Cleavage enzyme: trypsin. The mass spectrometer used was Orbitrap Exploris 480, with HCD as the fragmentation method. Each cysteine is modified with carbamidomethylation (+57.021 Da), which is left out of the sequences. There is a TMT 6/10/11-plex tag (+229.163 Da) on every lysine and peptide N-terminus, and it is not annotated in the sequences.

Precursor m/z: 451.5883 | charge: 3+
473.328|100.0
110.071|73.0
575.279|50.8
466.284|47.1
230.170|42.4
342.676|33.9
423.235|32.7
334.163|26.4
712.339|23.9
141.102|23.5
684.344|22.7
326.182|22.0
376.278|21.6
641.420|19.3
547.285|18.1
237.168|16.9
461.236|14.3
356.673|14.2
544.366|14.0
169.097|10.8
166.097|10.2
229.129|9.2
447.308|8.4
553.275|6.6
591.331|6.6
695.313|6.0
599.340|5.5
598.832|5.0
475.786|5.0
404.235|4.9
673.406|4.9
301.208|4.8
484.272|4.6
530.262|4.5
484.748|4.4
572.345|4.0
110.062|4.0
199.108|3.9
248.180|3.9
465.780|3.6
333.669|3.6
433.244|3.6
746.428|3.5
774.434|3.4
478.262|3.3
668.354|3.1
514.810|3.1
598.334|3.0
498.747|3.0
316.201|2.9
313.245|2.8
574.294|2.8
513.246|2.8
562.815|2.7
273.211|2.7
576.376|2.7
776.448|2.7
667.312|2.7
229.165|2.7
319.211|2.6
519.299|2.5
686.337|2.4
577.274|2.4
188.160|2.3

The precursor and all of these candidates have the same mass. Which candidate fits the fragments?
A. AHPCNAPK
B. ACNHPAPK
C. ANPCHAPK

Option: B; peptide: ACNHPAPK. Number of matched b and y ions: 5 for A, 10 for B and 5 for C.

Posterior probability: 99%
Labelled peaks: y1 (376.28) | y2 (473.33) | y2^2+ (237.17) | y3 (544.37) | y4 (641.42) | b1 (301.21) | b2 (461.24) | b3 (575.28) | b4 (712.34) | b4^2+ (356.67) | b4-17 (695.31) | a1 (273.21) | a2 (433.24) | a3 (547.29) | a4 (684.34) | int. PA-28 (141.10) | int. PA (169.10) | immonium H (110.07) | whole tag (230.17)